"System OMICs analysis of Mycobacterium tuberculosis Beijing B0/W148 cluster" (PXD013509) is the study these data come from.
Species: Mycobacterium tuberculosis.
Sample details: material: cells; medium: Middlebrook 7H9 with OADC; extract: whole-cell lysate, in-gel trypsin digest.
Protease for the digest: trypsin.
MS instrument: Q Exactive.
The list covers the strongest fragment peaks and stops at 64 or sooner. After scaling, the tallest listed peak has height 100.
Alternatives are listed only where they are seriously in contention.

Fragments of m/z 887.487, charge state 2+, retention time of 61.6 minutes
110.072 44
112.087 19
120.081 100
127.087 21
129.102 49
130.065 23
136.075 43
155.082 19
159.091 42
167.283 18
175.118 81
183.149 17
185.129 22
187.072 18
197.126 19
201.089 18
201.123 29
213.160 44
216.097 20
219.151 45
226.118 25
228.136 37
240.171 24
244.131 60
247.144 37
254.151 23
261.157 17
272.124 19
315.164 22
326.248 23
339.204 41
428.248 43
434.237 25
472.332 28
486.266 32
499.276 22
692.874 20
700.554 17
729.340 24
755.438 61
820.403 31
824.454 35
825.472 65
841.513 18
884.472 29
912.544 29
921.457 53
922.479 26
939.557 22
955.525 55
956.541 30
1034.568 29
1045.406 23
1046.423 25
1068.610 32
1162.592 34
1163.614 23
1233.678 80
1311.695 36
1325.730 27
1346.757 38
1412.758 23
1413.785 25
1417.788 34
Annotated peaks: y1 175.118, y4 434.237, y8 820.403, y9 921.457, y11 1162.592, y14 1417.788, b3 244.131, b5 428.248, b3-H2O 226.118, b4-H2O 339.204, R-NH3 immonium 112.087
Leading candidate: SGVLALAQITGLSETGTR 0.90
Modified residues: none | Bonds covered: 8 of 17 | Observed mass: 1772.959 Da